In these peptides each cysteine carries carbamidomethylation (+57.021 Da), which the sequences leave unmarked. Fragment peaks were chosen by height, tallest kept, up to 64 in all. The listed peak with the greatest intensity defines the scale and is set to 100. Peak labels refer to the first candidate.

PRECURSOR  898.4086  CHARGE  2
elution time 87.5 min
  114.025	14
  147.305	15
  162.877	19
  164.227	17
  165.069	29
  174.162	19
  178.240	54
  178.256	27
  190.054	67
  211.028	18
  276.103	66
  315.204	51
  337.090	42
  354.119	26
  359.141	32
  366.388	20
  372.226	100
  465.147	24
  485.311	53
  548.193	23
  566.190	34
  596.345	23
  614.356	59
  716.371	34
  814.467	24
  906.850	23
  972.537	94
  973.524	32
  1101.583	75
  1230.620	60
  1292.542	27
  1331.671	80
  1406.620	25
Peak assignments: 315.204 y3, 372.226 y4, 485.311 y5, 614.356 y6, 814.467 y8, 972.537 y10, 1101.583 y11, 1230.620 y12, 1331.671 y13, 190.054 b1, 337.090 b2, 465.147 b3, 566.190 b4, 596.345 y6-H2O, 548.193 b4-H2O, 276.103 int M[+15.9949]Q
Suggested sequence: [+42.0106]-M[+15.9949]M[+15.9949]QTEEGTTVELGPAK (0.99)
Precursor error: +0.6 ppm; Bond coverage: 11 of 15; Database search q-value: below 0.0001; Protein match: MARVEL domain-containing protein (CELE_K09G1.1, Q9XVL1); Protein's organism: Caenorhabditis elegans; Stretches of unproven order: G7-T8, T9-V10, P14-K16

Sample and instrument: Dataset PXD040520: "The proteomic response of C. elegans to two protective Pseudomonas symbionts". Taxon: Caenorhabditis elegans. Conditions of this sample: material: whole body; genotype: wild type; treatment: Escherichia coli OP50 (control); time: 12 h post L4 (young adult); medium: peptone-free medium plates. Protease: trypsin. MS instrument: Orbitrap Fusion Lumos | fragmentation: HCD.